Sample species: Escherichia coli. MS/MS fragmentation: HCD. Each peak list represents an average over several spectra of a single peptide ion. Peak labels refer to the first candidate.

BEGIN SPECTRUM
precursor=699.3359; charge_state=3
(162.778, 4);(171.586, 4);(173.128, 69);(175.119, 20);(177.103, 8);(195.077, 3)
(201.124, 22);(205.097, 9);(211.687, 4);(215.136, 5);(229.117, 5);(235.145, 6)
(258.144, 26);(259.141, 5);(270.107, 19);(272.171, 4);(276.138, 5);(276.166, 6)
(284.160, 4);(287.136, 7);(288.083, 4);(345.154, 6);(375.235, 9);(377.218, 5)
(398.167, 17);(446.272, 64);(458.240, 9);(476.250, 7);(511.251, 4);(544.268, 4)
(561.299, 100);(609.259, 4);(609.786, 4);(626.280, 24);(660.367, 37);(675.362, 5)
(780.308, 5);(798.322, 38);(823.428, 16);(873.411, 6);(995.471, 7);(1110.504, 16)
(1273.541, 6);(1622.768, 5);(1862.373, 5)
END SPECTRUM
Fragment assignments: a2 (173.128), y1 (175.119), internal GF-28 (177.103), b2 (201.124), internal GF (205.097), internal LD (229.117), b3 (258.144), y2-17 (259.141), internal PGD (270.107), internal GFA (276.138), y2 (276.166), internal DGD (288.083), y3 (375.235), internal PGDQ (398.167), y4 (446.272), b5-18 (458.240), b5 (476.250), internal PGDQL (511.251), y5-17 (544.268), y5 (561.299), internal PGDQLD (626.280), y6 (660.367), y7 (823.428), b9 (873.411), y9 (995.471), y10 (1110.504)
Possible sequences:
* SIGFAPGDQLDGDYVN(deam)AVTR	99%
Modified residues: deamidation on N16
Chemical formula: C91H138N24O33
Bonds covered: 13 of 19
Order not shown by the fragments: S1-I2, F4-A5, P6-Q9, G12-D13